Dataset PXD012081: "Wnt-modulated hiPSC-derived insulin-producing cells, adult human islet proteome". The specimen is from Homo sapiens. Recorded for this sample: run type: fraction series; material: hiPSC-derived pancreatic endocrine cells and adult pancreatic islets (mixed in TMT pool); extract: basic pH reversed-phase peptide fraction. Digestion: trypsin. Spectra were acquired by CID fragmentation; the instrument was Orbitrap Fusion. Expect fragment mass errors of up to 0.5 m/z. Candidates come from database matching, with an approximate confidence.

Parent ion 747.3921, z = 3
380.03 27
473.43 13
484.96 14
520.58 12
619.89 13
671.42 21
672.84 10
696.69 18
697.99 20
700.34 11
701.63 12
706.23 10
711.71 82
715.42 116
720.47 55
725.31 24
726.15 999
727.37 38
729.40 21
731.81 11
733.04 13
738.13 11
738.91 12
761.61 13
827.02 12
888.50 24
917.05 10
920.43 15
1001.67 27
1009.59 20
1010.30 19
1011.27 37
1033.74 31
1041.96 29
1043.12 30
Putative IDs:
#1 (tmt)-NGGNVLQMM(ox)YEK(tmt)PER (low, 50%)
#2 (tmt)-NGGNVLQM(ox)MYEK(tmt)PER (low, 40%)
Positional isomers that this scan does not fully resolve.
Protein's organism: Homo sapiens
Peak assignments for the first candidate: y4++ at 380.03 | b5 at 671.42